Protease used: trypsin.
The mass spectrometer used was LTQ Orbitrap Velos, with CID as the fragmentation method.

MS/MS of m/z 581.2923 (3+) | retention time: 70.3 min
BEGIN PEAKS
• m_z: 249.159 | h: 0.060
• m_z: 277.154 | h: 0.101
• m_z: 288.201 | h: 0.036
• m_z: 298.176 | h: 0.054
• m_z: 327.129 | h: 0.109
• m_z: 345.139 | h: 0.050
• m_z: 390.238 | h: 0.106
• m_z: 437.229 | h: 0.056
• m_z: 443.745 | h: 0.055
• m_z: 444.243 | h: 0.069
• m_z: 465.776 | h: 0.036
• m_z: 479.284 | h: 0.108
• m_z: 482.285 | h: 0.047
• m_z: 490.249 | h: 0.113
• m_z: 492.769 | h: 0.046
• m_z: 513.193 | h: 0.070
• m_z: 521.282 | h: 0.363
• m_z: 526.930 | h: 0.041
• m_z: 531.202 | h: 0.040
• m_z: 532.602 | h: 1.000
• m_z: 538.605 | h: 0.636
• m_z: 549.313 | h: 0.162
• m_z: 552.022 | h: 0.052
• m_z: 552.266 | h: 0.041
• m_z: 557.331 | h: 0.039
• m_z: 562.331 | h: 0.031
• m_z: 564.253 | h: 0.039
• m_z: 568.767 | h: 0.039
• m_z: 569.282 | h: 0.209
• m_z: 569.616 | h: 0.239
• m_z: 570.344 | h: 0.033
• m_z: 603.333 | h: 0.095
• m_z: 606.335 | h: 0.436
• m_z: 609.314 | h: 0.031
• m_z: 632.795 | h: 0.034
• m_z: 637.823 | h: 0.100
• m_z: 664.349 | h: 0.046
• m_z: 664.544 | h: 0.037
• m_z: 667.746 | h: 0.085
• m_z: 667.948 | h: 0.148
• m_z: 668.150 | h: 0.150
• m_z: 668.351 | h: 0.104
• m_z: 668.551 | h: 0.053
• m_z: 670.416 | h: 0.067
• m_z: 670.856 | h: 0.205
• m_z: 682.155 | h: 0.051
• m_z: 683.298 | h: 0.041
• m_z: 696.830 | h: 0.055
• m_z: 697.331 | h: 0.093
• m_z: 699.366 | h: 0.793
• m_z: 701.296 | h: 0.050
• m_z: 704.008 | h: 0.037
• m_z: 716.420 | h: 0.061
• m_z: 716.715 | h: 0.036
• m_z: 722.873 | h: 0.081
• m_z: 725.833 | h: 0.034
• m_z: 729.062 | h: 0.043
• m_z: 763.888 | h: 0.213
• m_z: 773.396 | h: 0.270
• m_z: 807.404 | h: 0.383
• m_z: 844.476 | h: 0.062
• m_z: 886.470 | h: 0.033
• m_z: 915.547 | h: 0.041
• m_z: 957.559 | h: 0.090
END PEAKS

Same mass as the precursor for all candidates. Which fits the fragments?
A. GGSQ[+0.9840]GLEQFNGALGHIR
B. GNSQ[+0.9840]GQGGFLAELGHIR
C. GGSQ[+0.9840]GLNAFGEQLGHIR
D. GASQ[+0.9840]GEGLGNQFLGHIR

D
Matched b and y fragment ions: 3 for A, 2 for B, 2 for C and 11 for D.

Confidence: 0.99
Peak annotations: [(288.201, "y2"), (327.129, "b4-H2O"), (345.139, "b4"), (482.285, "y4"), (492.769, "y8++"), (513.193, "b6-H2O"), (521.282, "y9++"), (531.202, "b6"), (538.605, "y15+++"), (606.335, "y11++"), (670.856, "y12++"), (683.298, "b8-H2O"), (699.366, "y13++"), (763.888, "y14++"), (807.404, "y15++")]